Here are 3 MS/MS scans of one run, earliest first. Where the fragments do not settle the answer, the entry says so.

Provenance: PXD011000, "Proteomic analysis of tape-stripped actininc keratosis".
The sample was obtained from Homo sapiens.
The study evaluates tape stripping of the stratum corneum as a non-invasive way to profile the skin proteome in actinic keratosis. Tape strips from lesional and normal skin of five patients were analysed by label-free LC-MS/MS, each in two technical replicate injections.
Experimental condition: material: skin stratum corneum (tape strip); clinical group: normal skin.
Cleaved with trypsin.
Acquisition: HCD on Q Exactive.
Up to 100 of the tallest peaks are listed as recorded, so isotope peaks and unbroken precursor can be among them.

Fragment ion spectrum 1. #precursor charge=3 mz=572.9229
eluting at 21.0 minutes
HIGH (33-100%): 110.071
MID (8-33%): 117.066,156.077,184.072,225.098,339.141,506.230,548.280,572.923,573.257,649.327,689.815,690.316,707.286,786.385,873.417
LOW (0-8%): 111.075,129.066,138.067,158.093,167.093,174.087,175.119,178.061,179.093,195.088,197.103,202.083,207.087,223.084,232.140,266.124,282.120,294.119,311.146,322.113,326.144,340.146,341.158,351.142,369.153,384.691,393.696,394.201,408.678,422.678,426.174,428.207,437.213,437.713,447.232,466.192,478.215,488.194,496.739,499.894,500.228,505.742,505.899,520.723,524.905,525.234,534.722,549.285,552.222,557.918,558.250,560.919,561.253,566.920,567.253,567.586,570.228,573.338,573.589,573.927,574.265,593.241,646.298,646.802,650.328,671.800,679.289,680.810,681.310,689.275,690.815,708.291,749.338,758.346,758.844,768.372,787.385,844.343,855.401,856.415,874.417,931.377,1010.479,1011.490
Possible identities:
1. [Carbamidomethyl]-SGHSGSHHSHTTSQGR (90%)
Mods: carbamidomethylation on the N-terminus; Calculated monoisotopic mass: 1715.7473 Da; Intensity explained: 86%; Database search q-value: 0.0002
What each peak is: 110.071 -> H immonium; 111.075 -> H immonium isotope; 117.066 -> a1; 158.093 -> y1-NH3; 167.093 -> internal GH-CO; 174.087 -> a2; 175.119 -> y1; 184.072 -> b2-H2O; 195.088 -> internal GH; 197.103 -> internal HS-CO; 202.083 -> b2; 207.087 -> internal HS-H2O; 225.098 -> internal HS; 232.140 -> y2; 282.120 -> internal GHS; 311.146 -> a3; 326.144 -> internal SHT; 339.141 -> b3; 340.146 -> b3 isotope; 369.153 -> internal HSGS; 384.691 -> y7-H2O 2+; 393.696 -> y7 2+; 394.201 -> y7 2+ isotope; 422.678 -> b8 2+; 426.174 -> b4; 428.207 -> y8-H2O 2+; 437.213 -> y8 2+; 437.713 -> y8 2+ isotope; 447.232 -> y4; 466.192 -> b9 2+; 496.739 -> y9-H2O 2+; 505.742 -> y9 2+; 505.899 -> y14 3+; 506.230 -> y14 3+ isotope; 524.905 -> y15 3+; 534.722 -> b10 2+; 548.280 -> y5; 549.285 -> y5 isotope; 552.222 -> b6-H2O; 566.920 -> prec-H2O 3+; 567.253 -> prec-NH3 3+; 567.586 -> prec-NH3 3+ isotope; 570.228 -> b6; 572.923 -> prec 3+; 573.257 -> prec 3+ isotope; 573.589 -> prec 3+ 2nd isotope; 573.927 -> prec 3+ 3rd isotope; 646.298 -> y12 2+; 646.802 -> y12 2+ isotope; 649.327 -> y6; 650.328 -> y6 isotope; 679.289 -> b13 2+; 680.810 -> y13-H2O 2+; 681.310 -> y13-H2O 2+ isotope; 689.275 -> b7-H2O; 689.815 -> y13 2+; 690.316 -> y13 2+ isotope; 690.815 -> y13 2+ 2nd isotope; 707.286 -> b7; 708.291 -> b7 isotope; 749.338 -> y14-H2O 2+; 758.346 -> y14 2+; 758.844 -> y14 2+ isotope; 768.372 -> y7-H2O; 786.385 -> y7; 787.385 -> y7 isotope; 844.343 -> b8; 855.401 -> y8-H2O; 873.417 -> y8; 874.417 -> y8 isotope; 931.377 -> b9; 1010.479 -> y9; 1011.490 -> y9 isotope

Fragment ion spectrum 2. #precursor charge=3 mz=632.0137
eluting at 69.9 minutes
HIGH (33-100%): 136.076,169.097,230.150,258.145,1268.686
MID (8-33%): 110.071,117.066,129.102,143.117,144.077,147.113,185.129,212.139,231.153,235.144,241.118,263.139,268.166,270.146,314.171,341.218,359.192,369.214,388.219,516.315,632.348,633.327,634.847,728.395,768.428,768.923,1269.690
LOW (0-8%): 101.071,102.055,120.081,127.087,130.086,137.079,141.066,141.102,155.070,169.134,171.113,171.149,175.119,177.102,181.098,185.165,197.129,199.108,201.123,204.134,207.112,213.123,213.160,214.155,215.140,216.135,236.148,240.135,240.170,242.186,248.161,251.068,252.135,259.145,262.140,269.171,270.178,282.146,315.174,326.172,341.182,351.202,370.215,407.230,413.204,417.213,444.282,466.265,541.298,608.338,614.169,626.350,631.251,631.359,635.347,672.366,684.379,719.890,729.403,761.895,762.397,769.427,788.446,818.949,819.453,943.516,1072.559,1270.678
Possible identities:
1. [Carbamidomethyl]-SLTPAVPVESKPDKPSGK (70%)
2. anything else (30%)
What each peak is: 102.055 -> E immonium; 117.066 -> a1; 129.102 -> y1-H2O; 130.086 -> y1-NH3; 141.102 -> internal PA-CO; 143.117 -> internal AV-CO; 147.113 -> y1; 169.097 -> internal PA; 169.134 -> internal VP-CO; 171.113 -> internal AV; 181.098 -> internal TP-H2O; 197.129 -> internal VP; 199.108 -> internal TP; 204.134 -> y2; 215.140 -> internal LT; 216.135 -> internal SK; 230.150 -> a2; 231.153 -> a2 isotope; 240.135 -> b2-H2O; 252.135 -> internal TPA-H2O; 258.145 -> b2; 268.166 -> internal PAV; 269.171 -> internal PAV isotope; 270.146 -> internal TPA; 326.172 -> internal PVE; 341.182 -> b3-H2O; 359.192 -> b3; 369.214 -> internal TPAV; 370.215 -> internal TPAV isotope; 388.219 -> y4; 413.204 -> internal PVES; 516.315 -> y5; 541.298 -> internal PVESK; 608.338 -> b6-H2O; 626.350 -> b6; 634.847 -> y12 2+; 635.347 -> y12 2+ isotope; 684.379 -> y13 2+; 728.395 -> y7; 729.403 -> y7 isotope; 768.428 -> y15 2+; 768.923 -> y15 2+ isotope; 769.427 -> y15 2+ 2nd isotope; 818.949 -> y16 2+; 819.453 -> y16 2+ isotope; 943.516 -> y9; 1072.559 -> y10; 1268.686 -> y12; 1269.690 -> y12 isotope

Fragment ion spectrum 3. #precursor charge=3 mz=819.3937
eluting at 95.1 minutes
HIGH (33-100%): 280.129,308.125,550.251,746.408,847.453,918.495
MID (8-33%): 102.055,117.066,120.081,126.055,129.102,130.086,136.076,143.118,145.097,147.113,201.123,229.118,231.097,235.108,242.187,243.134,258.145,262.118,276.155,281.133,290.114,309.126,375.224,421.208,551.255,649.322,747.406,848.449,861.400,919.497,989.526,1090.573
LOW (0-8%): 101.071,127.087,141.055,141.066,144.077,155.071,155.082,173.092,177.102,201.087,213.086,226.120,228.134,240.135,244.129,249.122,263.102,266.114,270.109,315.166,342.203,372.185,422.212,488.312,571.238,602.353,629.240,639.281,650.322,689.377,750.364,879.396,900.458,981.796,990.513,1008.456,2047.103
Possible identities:
1. [Carbamidomethyl]-SYIEVTEEGTEATAATGSNIVEK (75%)
2. anything else (25%)
What each peak is: 102.055 -> E immonium; 117.066 -> a1; 129.102 -> y1-H2O; 130.086 -> y1-NH3; 136.076 -> Y immonium; 145.097 -> internal AT-CO; 147.113 -> y1; 155.082 -> internal AT-H2O; 173.092 -> internal AT; 201.087 -> internal EA; 201.123 -> internal VT; 213.086 -> internal TE-H2O; 226.120 -> internal ATA-H2O; 228.134 -> internal NI; 229.118 -> internal EV; 231.097 -> internal TE; 243.134 -> internal IE; 244.129 -> internal ATA; 258.145 -> y2-H2O; 276.155 -> y2; 280.129 -> a2; 281.133 -> a2 isotope; 290.114 -> b2-H2O; 308.125 -> b2; 309.126 -> b2 isotope; 315.166 -> internal SNI; 342.203 -> internal IEV; 375.224 -> y3; 421.208 -> b3; 422.212 -> b3 isotope; 488.312 -> y4; 550.251 -> b4; 551.255 -> b4 isotope; 602.353 -> y5; 649.322 -> b5; 650.322 -> b5 isotope; 689.377 -> y6; 746.408 -> y7; 747.406 -> y7 isotope; 750.364 -> b6; 847.453 -> y8; 848.449 -> y8 isotope; 861.400 -> b7-H2O; 918.495 -> y9; 919.497 -> y9 isotope; 989.526 -> y10; 1008.456 -> b8; 1090.573 -> y11